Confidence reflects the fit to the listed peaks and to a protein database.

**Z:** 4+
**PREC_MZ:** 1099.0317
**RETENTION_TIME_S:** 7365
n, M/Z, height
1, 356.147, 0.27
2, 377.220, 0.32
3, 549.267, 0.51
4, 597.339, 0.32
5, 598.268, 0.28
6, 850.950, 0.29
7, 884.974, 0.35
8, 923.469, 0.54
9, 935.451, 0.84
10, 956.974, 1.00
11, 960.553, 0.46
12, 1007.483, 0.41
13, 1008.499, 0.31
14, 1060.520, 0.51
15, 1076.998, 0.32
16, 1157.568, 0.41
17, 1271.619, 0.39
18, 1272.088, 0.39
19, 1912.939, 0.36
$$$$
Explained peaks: 377.220: y3+ +TTR, 549.267: y5+ +GD, 923.469: y8+ +FQV, 1060.520: y9+ +H, 1912.939: y17+, 956.974: y17++, 1007.483: y18++ +T, 1271.619: y24++, 597.339: b5+, 1157.568: b31+++, 356.147: int. PEE
Best match: IKPEELESFQEC[Carbamidomethyl]FLTGTAAEVTPVGQIGDWHFQVGDTTR
Posterior probability: 0.60

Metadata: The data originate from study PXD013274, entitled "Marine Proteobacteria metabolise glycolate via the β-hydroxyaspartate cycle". The material is from Paracoccus denitrificans PD1222. The protease here was trypsin. Mass spectrometer used: Q Exactive.